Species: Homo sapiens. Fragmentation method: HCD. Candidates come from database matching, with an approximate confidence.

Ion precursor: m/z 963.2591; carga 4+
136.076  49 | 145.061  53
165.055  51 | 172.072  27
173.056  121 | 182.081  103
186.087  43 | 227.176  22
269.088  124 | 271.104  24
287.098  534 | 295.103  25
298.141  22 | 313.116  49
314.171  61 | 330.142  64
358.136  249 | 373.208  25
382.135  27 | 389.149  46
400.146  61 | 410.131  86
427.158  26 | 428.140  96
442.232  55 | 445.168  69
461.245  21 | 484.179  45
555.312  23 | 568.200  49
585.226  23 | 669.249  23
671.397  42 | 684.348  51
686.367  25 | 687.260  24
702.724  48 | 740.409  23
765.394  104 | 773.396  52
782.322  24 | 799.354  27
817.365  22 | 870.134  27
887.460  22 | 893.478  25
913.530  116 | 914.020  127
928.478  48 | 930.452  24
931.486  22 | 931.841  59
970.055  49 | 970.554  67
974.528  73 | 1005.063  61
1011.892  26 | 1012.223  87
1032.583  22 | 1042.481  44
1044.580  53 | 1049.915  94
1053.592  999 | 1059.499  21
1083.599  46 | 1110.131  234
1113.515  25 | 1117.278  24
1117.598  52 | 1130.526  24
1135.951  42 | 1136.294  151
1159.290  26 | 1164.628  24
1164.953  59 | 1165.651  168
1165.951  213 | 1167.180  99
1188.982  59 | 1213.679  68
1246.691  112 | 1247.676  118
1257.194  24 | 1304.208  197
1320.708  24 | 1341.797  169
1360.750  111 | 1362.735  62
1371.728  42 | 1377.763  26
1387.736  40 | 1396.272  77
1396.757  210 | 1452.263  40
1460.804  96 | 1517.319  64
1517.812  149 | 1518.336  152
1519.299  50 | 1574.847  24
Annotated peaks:
182.081,y1
1213.679,y10
1341.797,y11
671.397,y11^2
1005.063,y17^2
1053.592,y18^2
702.724,y18^3
1110.131,y19^2
740.409,y19^3
1246.691,y21^2
1304.208,y22^2
1360.750,y23^2
1396.272,y24^2
1460.804,y25^2
1517.319,y26^2
1011.892,y26^3
1135.951,y30^3
1164.953,y31^3
173.056,b2
287.098,b3
358.136,b4
445.168,b5
817.365,b9
930.452,b10
1059.499,b11
1130.526,b12
1044.580,y18-H2O^2
1387.736,y24-NH3^2
1452.263,y25-NH3^2
269.088,b3-H2O
427.158,b5-H2O
428.140,b5-NH3
484.179,b6-H2O
585.226,b7-H2O
687.260,b8-NH3
799.354,b9-H2O
1042.481,b11-NH3
1113.515,b12-NH3
145.061,a2
330.142,a4
172.072,internal GN
186.087,internal NA
227.176,internal LL
314.171,internal LEA
373.208,internal GTTL
389.149,internal LDC[+57.0215]
442.232,internal PTDK
136.076,Imm-Y
1012.223,y26^3 iso1
1136.294,y30^3 iso1
1517.812,y26^2 iso1
Match: DGNASGTTLLEALDC[+57.0215]ILPPTRPTDKPLRLPLQDVY [0.90]
Molecular formula: C169H277N45O55S
Precursor error: +2.4 ppm
Explained intensity: 63%
Cleavages seen: 16 of 34